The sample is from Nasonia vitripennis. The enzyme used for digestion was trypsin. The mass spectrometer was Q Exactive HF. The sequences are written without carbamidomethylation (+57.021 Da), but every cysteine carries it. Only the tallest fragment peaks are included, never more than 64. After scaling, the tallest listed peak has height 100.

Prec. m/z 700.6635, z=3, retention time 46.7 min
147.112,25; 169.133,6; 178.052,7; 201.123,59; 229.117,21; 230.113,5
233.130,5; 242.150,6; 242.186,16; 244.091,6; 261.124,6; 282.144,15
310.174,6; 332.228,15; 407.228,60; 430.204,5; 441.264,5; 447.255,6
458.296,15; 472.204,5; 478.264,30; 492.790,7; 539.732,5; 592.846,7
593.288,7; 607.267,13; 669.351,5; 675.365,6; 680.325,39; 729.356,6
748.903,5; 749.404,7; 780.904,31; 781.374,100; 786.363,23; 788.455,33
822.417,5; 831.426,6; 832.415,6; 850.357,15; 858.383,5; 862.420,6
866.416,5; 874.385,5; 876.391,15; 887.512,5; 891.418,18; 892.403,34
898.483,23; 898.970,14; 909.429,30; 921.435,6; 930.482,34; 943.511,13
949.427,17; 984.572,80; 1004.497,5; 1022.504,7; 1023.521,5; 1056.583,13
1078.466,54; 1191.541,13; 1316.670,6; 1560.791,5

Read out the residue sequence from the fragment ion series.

The precursor is at m/z 700.6635, its charge is 3+, and its neutral mass is 2098.969 Da.

y ladder as read from the C-terminus, with water plus a proton (19.018) as the base:
y1 147.112: +128.094 = K
y2 310.174: +163.062 = Y
y3 407.228: +97.054 = P
y4 478.264: +71.036 = A
y5 593.288: +115.024 = D
y6 680.325: +87.037 = S
y7 781.374: +101.049 = T
y8 909.429: +128.055 = Q
y9 1022.504: +113.075 = L/I
From the last y ion up to MH+: 1077.47 = a gap, not read here

b-ion ladder, read starting at the N-terminus, from a single proton (1.007):
b2 229.117: +228.110 = possibly D + L/I, or E + V, or M + P (order not shown)
b4 472.204: +243.087 = possibly D + Q, or E + N, or G + W (order not shown)
b? 786.363: +314.159 = possibly K + W (order not shown)
b? 949.427: +163.064 = Y
b? 1078.466: +129.039 = E
b? 1191.541: +113.075 = L/I

From these steps alone: <228.110><243.087><314.159>YELQTSDAPYK. Each L may be isoleucine.

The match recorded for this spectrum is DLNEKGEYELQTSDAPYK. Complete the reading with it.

DL accounts for the 228.110 gap (calc. 228.111).
NE accounts for the 243.087 gap (calc. 243.086).
KGE accounts for the 314.159 gap (calc. 314.159).
Whole peptide: calculated 2098.969 Da, measured 2098.969.

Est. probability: 0.99
Ion assignments: [(147.112, "y(1)+"), (310.174, "y(2)+"), (407.228, "y(3)+"), (478.264, "y(4)+"), (593.288, "y(5)+"), (680.325, "y(6)+"), (781.374, "y(7)+"), (909.429, "y(8)+"), (1022.504, "y(9)+"), (229.117, "b(2)+"), (472.204, "b(4)+"), (786.363, "b(7)+"), (949.427, "b(8)+"), (1078.466, "b(9)+"), (539.732, "b(9)++"), (1191.541, "b(10)+"), (891.418, "y(8)-H2O+"), (892.403, "y(8)-NH3+"), (1004.497, "y(9)-H2O+"), (201.123, "a(2)+"), (921.435, "a(8)+"), (230.113, "int(QT)"), (233.130, "int(PY-CO)"), (242.150, "int(LQ)"), (244.091, "int(NE)"), (261.124, "int(PY)")]
Another precursor seems to contribute: IKPTTPFGQM(ox)PVLEVDGKK [z=3] - b(2)+ 242.186, y(3)+ 332.228, y(4)+ 447.255, y(6)+ 675.365, y(8)+ 887.512, y(9)+ 984.572